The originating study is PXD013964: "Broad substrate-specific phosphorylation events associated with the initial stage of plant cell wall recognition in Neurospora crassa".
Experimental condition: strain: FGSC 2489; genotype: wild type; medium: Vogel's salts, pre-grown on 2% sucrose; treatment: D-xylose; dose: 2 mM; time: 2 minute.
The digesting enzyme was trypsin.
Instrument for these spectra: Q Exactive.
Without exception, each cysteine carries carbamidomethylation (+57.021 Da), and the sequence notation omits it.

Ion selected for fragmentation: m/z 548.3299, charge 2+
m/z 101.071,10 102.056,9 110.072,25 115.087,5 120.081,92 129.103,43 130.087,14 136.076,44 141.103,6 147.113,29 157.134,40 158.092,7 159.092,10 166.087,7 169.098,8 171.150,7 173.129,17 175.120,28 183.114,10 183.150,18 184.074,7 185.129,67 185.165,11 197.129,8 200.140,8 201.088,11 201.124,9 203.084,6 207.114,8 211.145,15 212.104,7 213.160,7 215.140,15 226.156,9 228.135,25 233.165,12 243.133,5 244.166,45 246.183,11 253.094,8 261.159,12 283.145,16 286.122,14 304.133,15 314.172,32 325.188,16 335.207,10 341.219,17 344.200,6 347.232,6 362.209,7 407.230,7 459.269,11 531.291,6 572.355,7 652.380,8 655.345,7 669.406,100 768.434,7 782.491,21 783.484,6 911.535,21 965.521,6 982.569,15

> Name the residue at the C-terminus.
Arginine [R].

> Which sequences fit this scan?
1. IAELPLNLGR: almost certain

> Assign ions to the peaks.
102.056 immonium E
157.134 a2
158.092 y1-NH3
175.120 y1
185.129 b2
314.172 b3
325.188 PLN internal
335.207 y6^2+
341.219 LNL internal
459.269 y4
572.355 y5
652.380 y6-NH3
669.406 y6
782.491 y7
911.535 y8
982.569 y9

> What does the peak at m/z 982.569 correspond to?
The annotation at m/z 982.569 is y9, which stands for the last 9 residues (AELPLNLGR), charge 1+.

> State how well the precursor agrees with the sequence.
That is an error of +0.4 ppm, since the calculated m/z is 548.3297.